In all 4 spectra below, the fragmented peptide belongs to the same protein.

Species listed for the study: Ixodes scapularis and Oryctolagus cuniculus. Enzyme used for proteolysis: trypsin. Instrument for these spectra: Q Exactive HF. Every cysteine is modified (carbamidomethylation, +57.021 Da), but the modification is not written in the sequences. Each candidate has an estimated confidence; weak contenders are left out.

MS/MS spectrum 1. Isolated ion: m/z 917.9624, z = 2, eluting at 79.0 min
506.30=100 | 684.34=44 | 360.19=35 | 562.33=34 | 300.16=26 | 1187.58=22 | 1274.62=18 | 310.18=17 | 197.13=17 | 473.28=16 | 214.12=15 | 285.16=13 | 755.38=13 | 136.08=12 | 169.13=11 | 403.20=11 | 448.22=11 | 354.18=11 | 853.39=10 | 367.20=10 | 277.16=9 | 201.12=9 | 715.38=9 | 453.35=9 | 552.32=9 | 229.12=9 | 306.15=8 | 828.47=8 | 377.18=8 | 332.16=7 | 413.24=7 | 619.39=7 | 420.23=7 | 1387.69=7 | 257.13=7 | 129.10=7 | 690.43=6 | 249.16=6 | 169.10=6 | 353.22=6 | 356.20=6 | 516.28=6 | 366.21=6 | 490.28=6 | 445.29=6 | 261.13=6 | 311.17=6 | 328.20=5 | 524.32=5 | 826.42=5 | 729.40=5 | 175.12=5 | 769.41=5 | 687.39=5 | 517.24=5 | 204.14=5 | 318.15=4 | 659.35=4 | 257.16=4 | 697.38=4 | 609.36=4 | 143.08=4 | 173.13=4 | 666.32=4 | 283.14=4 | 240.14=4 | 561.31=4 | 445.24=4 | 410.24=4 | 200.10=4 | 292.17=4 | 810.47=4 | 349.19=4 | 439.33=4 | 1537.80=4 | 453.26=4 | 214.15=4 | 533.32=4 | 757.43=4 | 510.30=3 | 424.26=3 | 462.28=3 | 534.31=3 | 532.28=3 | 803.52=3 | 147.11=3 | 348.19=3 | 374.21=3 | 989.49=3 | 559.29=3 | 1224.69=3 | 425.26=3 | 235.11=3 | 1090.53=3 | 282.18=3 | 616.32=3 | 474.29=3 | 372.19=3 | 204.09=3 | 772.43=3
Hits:
#1 AAAAYLSPTYAAPGYYGK | 99%
What each peak is: 684.34 (y6+); 1187.58 (y11+); 1274.62 (y12+); 214.12 (b3+); 285.16 (b4+); 755.38 (y7+); 136.08 (Imm-Y); 403.20 (internal-YAAP); 448.22 (b5+); 367.20 (y3+); 306.15 (internal-AAY); 377.18 (internal-AAAY); 420.23 (a5+); 1387.69 (y13+); 129.10 (y1-H2O+); 826.42 (y8+); 204.14 (y2+); 318.15 (internal-PGY); 257.16 (a4+); 143.08 (b2+); 240.14 (internal-AAP); 561.31 (b6+); 349.19 (y3-H2O+); 147.11 (y1+); 348.19 (internal-AYL); 1090.53 (y10+)

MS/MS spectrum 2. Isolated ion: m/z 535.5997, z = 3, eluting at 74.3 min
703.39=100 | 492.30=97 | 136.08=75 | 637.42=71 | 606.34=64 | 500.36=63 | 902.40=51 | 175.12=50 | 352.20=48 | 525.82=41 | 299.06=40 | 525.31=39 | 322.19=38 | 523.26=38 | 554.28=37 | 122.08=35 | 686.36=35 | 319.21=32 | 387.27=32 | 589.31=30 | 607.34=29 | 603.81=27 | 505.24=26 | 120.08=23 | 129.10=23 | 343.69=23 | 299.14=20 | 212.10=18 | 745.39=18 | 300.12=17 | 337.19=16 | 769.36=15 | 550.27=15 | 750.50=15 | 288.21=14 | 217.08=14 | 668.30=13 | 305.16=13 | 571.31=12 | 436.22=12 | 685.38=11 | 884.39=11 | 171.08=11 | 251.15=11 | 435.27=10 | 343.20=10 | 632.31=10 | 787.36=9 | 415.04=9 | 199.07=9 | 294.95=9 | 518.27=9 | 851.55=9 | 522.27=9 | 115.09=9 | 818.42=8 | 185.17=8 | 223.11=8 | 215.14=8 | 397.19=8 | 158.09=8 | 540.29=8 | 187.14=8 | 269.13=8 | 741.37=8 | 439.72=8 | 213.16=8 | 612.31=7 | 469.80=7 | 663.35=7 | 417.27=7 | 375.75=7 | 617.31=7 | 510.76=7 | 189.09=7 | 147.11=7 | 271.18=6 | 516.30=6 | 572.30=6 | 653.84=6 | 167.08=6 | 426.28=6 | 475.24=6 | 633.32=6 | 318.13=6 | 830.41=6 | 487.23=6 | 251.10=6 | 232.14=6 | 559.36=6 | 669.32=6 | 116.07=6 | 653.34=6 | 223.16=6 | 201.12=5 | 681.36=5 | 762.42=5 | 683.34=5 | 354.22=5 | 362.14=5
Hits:
#1 KGSYSYTDPNGIFR | 99%
What each peak is: 703.39 (y6+); 492.30 (y4+); 136.08 (Imm-Y); 606.34 (y5+); 902.40 (b8+); 175.12 (y1+); 352.20 (y6++); 322.19 (y2+); 523.26 (b5+); 589.31 (y5-NH3+); 505.24 (b5-H2O+); 120.08 (Imm-F); 343.69 (y6-NH3++); 212.10 (internal-PN); 769.36 (b7-H2O+); 217.08 (internal-TD); 668.30 (b6-H2O+); 305.16 (y2-NH3+); 436.22 (b4+); 884.39 (b8-H2O+); 435.27 (y3+); 787.36 (b7+); 199.07 (internal-TD-H2O); 818.42 (y7+); 223.11 (internal-SY-CO); 158.09 (y1-NH3+); 269.13 (internal-PNG); 189.09 (internal-TD-CO); 251.10 (internal-SY)

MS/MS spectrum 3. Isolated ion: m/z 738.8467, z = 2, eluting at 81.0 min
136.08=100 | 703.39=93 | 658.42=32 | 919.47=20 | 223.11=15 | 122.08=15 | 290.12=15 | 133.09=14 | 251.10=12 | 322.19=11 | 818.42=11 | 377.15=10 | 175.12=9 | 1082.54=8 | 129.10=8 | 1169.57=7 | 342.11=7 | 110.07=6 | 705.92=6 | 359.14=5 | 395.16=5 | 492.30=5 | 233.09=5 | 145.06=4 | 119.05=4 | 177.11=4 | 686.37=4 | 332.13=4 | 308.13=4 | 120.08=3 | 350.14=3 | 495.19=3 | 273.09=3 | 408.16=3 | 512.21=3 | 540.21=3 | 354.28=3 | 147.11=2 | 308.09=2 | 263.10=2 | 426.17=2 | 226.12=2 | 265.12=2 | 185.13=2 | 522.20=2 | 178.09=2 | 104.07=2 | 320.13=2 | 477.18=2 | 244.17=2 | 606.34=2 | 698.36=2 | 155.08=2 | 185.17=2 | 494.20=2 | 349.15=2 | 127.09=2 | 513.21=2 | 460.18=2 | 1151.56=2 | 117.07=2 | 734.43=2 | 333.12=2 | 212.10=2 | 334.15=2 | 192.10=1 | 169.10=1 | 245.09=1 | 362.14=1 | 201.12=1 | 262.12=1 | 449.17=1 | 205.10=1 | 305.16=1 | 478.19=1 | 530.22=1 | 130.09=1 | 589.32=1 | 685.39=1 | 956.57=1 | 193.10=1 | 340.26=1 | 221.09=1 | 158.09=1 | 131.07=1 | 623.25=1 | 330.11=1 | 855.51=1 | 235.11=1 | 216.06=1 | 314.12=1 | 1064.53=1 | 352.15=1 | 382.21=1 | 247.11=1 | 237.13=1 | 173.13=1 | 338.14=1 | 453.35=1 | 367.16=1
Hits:
#1 GSYSYTDPNGIFR | 99%
What each peak is: 136.08 (Imm-Y); 703.39 (y6+); 919.47 (y8+); 223.11 (internal-SY-CO); 290.12 (b3-H2O+); 251.10 (internal-SY); 322.19 (y2+); 818.42 (y7+); 377.15 (b4-H2O+); 175.12 (y1+); 1082.54 (y9+); 1169.57 (y10+); 395.16 (b4+); 492.30 (y4+); 233.09 (internal-SY-H2O); 145.06 (b2+); 686.37 (y6-NH3+); 308.13 (b3+); 120.08 (Imm-F); 540.21 (b5-H2O+); 265.12 (internal-YT); 320.13 (internal-SYS-H2O); 606.34 (y5+); 1151.56 (y10-H2O+); 117.07 (a2+); 212.10 (internal-PN); 305.16 (y2-NH3+); 589.32 (y5-NH3+); 158.09 (y1-NH3+); 1064.53 (y9-H2O+); 382.21 (internal-PNGI); 247.11 (internal-YT-H2O); 237.13 (internal-YT-CO); 338.14 (internal-SYS); 367.16 (a4+)

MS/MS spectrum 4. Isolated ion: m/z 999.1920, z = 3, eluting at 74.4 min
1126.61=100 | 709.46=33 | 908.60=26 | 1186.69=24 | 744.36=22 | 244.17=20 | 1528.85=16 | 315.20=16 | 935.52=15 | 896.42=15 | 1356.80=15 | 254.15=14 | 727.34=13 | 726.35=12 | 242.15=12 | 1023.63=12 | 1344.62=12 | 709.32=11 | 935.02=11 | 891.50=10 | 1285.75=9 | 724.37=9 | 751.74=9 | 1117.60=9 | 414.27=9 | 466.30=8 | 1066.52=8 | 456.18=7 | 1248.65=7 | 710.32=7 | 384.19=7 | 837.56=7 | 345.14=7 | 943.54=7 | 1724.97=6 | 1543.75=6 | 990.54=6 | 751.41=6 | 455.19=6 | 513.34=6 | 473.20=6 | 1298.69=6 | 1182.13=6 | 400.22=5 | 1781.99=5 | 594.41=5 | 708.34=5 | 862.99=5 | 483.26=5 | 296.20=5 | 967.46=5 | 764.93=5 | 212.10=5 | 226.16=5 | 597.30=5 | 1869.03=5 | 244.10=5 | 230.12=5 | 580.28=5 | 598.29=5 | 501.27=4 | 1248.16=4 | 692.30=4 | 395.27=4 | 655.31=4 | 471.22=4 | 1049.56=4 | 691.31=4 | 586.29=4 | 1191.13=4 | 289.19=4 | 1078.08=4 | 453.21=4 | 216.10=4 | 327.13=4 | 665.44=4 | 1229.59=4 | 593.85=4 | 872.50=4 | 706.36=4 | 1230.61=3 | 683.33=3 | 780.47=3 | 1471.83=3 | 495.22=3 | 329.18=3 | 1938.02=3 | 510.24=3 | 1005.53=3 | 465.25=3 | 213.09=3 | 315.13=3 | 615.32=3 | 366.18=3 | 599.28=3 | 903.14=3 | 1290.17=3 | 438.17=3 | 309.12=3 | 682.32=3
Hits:
#1 ASIQTNEPGTQSGPVGDAVYDAKPVVVAPK | 99%
What each peak is: 1126.61 (y23++); 709.46 (y7+); 908.60 (y9+); 1186.69 (y11+); 744.36 (b7+); 244.17 (y2+); 1528.85 (y15+); 315.20 (y3+); 935.52 (y19++ M+1); 1356.80 (y13+); 254.15 (b3-H2O+); 727.34 (b7-NH3+); 726.35 (b7-H2O+); 242.15 (internal-IQ); 1023.63 (y10+); 935.02 (y19++); 891.50 (y18++); 1117.60 (y23-H2O++); 414.27 (y4+); 466.30 (internal-PVVVA); 1248.65 (y25++ M+1); 384.19 (internal-PGTQ); 837.56 (y8+); 345.14 (internal-TNE); 1724.97 (y17+); 990.54 (y20-NH3++); 513.34 (y5+); 473.20 (internal-QTNE); 1298.69 (y26++); 1182.13 (y24-H2O++); 400.22 (b4+); 1781.99 (y18+); 862.99 (y17++); 483.26 (b5-H2O+); 296.20 (internal-PVV); 764.93 (y15++); 212.10 (internal-QT-H2O); 226.16 (y2-H2O+); 597.30 (b6-H2O+); 1869.03 (y19+); 244.10 (internal-NE); 230.12 (internal-QT); 598.29 (b6-NH3+); 501.27 (b5+); 1248.16 (y25++); 395.27 (internal-PVVV); 471.22 (internal-PGTQS); 1191.13 (y24++); 1078.08 (y22++); 216.10 (internal-TN); 327.13 (internal-TNE-H2O); 593.85 (y11++); 1471.83 (y14+); 329.18 (internal-SIQ); 615.32 (b6+); 1290.17 (y26-NH3++)

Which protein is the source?
Cuticle protein, putative (IscW_ISCW016310, B7P5Q5, Ixodes scapularis).

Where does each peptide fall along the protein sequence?
KGSYSYTDPNGIFR (92-105), GSYSYTDPNGIFR (93-105), ASIQTNEPGTQSGPVGDAVYDAKPVVVAPK (118-147), AAAAYLSPTYAAPGYYGK (152-169).

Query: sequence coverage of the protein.
Coverage by residue: 62 of 170 (36%).